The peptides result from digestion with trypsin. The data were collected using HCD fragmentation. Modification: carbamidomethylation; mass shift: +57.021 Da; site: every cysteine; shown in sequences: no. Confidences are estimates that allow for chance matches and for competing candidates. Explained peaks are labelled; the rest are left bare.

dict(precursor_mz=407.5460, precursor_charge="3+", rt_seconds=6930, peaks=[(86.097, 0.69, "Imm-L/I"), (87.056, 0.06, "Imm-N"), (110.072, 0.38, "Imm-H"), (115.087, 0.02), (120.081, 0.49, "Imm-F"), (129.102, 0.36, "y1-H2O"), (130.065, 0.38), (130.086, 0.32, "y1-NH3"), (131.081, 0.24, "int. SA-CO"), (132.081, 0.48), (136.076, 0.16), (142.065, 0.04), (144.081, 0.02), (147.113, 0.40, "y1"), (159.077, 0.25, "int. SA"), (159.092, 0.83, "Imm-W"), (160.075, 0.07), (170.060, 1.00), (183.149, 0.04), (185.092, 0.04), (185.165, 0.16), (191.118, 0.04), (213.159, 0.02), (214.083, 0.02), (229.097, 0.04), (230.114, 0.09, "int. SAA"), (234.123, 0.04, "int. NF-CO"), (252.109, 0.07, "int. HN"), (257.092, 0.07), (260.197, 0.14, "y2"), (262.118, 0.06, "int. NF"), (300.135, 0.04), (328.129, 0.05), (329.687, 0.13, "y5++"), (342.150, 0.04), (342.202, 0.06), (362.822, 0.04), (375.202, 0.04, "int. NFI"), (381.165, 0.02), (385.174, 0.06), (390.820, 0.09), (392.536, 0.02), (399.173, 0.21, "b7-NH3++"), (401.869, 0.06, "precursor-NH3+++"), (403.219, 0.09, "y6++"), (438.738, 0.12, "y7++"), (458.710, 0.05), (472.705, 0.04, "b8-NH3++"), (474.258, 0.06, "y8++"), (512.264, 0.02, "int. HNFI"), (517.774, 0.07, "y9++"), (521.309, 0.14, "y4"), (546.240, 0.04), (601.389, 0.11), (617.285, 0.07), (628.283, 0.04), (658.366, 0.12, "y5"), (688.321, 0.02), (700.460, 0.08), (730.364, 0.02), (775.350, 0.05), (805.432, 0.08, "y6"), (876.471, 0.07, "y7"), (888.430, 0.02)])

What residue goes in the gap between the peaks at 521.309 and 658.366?
The peaks are 137.057 apart, matching histidine (H) with residue mass 137.059.

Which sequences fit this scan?
WSAAFHNFIK (prob. 99%)

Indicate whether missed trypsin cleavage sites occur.
No.